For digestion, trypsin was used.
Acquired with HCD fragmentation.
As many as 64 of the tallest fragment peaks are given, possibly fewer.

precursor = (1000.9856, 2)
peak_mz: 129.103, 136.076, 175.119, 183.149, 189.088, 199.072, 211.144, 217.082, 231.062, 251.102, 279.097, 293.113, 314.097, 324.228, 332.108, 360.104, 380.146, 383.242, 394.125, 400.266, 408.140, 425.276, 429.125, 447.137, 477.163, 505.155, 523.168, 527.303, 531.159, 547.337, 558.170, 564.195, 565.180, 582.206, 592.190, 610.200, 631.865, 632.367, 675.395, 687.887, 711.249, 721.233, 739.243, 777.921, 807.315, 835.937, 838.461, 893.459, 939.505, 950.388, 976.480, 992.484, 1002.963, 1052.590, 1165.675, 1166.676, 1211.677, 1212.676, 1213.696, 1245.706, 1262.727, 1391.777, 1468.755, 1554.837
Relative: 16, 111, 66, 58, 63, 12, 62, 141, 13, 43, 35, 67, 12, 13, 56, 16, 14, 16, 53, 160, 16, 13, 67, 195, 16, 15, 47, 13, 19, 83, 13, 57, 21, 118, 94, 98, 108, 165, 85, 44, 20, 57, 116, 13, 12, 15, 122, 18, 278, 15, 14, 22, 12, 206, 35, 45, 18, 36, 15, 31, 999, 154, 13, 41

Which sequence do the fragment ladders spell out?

The precursor appears at m/z 1000.9856 with charge 2+; its neutral mass is 1999.957 Da.

y series, C-terminal end first, starting from the mass of water plus a proton (19.018):
y1 175.119: +156.101 = R
y3 400.266: +225.147 = maybe K + P; order not shown
y4 547.337: +147.071 = F
y5 675.395: +128.058 = Q
y6 838.461: +163.066 = Y
y7 939.505: +101.044 = T
y8 1052.590: +113.085 = L/I
y9 1165.675: +113.085 = L/I
y10 1262.727: +97.052 = P
y11 1391.777: +129.050 = E
y12 1554.837: +163.060 = Y
Between the last y ion and the whole peptide (MH+): 446.13 = an unresolved gap

b ladder from the N-terminus, baseline proton = 1.007:
b2 217.082: +216.075 = maybe D + T, or E + S; order not shown
b3 332.108: +115.026 = D
b4 447.137: +115.029 = D
b5 610.200: +163.063 = Y
b6 739.243: +129.043 = E

These steps get as far as [216.075 Da]DDYEPLLTYQF[225.147 Da]R, leaving the gaps open. Each L may be isoleucine.

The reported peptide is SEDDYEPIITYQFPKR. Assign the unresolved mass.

The gap of 216.075 is SE, calculated 216.075.
The gap of 225.147 is PK, calculated 225.148.
The whole peptide comes to 1999.953 Da, against 1999.957 measured.

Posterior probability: 0.99
Peak assignments:
m/z 175.119: y1
m/z 400.266: y3
m/z 547.337: y4
m/z 675.395: y5
m/z 838.461: y6
m/z 939.505: y7
m/z 1052.590: y8
m/z 1165.675: y9
m/z 1262.727: y10
m/z 631.865: y10^2
m/z 1391.777: y11
m/z 1554.837: y12
m/z 777.921: y12^2
m/z 217.082: b2
m/z 332.108: b3
m/z 447.137: b4
m/z 610.200: b5
m/z 739.243: b6
m/z 383.242: y3-NH3
m/z 1245.706: y10-NH3
m/z 199.072: b2-H2O
m/z 314.097: b3-H2O
m/z 429.125: b4-H2O
m/z 592.190: b5-H2O
m/z 721.233: b6-H2O
m/z 189.088: a2
m/z 582.206: a5
m/z 711.249: a6
m/z 183.149: int PI-CO
m/z 211.144: int PI
m/z 231.062: int DD
m/z 251.102: int DY-CO
m/z 279.097: int DY
m/z 293.113: int YE
m/z 324.228: int PII
m/z 360.104: int EDD
m/z 394.125: int DDY
m/z 408.140: int DYE
m/z 425.276: int PIIT
m/z 523.168: int EDDY
m/z 136.076: imm Y
m/z 632.367: y10^2 isotope
m/z 1166.676: y9 isotope